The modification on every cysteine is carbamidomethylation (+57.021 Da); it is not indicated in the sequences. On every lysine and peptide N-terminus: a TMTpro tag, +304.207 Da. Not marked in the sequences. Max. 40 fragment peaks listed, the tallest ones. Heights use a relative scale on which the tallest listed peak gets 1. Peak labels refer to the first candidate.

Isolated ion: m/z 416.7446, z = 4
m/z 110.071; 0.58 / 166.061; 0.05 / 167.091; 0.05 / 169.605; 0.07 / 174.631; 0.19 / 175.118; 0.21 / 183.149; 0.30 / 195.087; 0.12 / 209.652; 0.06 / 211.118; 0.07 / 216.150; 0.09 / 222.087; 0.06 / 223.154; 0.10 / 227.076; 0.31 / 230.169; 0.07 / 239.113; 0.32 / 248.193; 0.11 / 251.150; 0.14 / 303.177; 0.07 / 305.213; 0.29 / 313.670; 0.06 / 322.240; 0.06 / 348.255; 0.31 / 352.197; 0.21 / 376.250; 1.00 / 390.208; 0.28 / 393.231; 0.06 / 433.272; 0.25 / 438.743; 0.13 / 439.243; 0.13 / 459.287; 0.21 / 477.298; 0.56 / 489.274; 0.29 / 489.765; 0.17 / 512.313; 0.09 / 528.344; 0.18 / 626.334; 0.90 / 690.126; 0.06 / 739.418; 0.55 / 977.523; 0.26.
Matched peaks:
175.12  y1 +R
303.18  y2 +Q
390.21  y3 +S
489.27  y4 +V
626.33  y5 +H
313.67  y5++
739.42  y6 +I
438.74  y7++ +H
977.52  y8 +T
376.25  b1 +A
477.30  b2 +T
459.29  b2-H2O
348.26  a1
211.12  int(TH-CO)
223.15  int(HI-CO)
239.11  int(TH)
251.15  int(HI)
352.20  int(ITH)
110.07  Imm-H
305.21  whole tag
439.24  y7++ isotope
Candidate: ATPITHIHVSQR
How sure: confident, 99%
Mass error: +0.2 ppm
Share of listed intensity explained: 74%
Neutral mass: 1662.949 Da

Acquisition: The protease used was trypsin. Spectra from Orbitrap Exploris 480. Charge deconvolution was applied to those fragments whose charge was readable.